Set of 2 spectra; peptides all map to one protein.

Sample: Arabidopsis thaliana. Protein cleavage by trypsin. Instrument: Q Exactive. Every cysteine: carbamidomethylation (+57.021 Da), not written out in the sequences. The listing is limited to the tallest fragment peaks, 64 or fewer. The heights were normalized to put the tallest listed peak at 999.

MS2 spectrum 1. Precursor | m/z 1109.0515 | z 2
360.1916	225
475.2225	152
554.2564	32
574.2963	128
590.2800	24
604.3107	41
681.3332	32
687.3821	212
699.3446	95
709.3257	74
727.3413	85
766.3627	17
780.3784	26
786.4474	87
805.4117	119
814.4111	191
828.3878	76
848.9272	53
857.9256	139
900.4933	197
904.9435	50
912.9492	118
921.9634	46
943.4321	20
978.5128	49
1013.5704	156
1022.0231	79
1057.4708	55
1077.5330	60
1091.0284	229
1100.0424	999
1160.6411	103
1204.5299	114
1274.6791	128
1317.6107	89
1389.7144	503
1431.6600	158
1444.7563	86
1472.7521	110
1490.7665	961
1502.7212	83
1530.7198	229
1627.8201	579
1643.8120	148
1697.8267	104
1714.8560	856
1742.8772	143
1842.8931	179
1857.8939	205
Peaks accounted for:
mz,ion
475.2225,y(4)
574.2963,y(5)
590.2800,b(6)
687.3821,y(6)
699.3446,a(7)
709.3257,b(7)-H2O
727.3413,b(7)
786.4474,y(7)
805.4117,y(14)-H2O++
814.4111,y(14)++
828.3878,b(8)
848.9272,y(15)-H2O++
857.9256,y(15)++
900.4933,y(8)
912.9492,y(16)-H2O++
921.9634,y(16)++
978.5128,y(17)++
1013.5704,y(9)
1022.0231,y(18)++
1057.4708,b(10)
1100.0424,parent-H2O++
1160.6411,y(10)
1204.5299,b(11)
1274.6791,y(11)
1317.6107,b(12)
1389.7144,y(12)
1431.6600,b(13)
1472.7521,y(13)-H2O
1490.7665,y(13)
1502.7212,a(14)
1530.7198,b(14)
1627.8201,y(14)
1643.8120,b(15)
1697.8267,y(15)-NH3
1714.8560,y(15)
1742.8772,b(16)
1842.8931,y(16)
1857.8939,b(17)
Matches:
1. SSSLQSHTS[+27.9949]NFLNVLVDANR (prob. 90%)

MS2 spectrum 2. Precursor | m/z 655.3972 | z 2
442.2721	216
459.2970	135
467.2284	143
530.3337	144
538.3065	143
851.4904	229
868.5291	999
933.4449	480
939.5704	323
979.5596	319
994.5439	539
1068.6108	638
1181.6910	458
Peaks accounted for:
mz,ion
442.2721,b(4)
459.2970,y(4)
530.3337,y(5)
538.3065,b(10)-NH3++
851.4904,b(8)
868.5291,y(8)
939.5704,y(9)
979.5596,b(9)
1068.6108,y(10)
1181.6910,y(11)
Matches:
1. KLEAPQLAQIAK (prob. 99%)

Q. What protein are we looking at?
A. ATP synthase subunit delta, chloroplastic (ATPD, Q9SSS9).

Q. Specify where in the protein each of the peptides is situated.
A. SSSLQSHTSNFLNVLVDANR (112-131), KLEAPQLAQIAK (162-173).

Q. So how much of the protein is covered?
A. Residue count: 32 covered of 234 total (14%).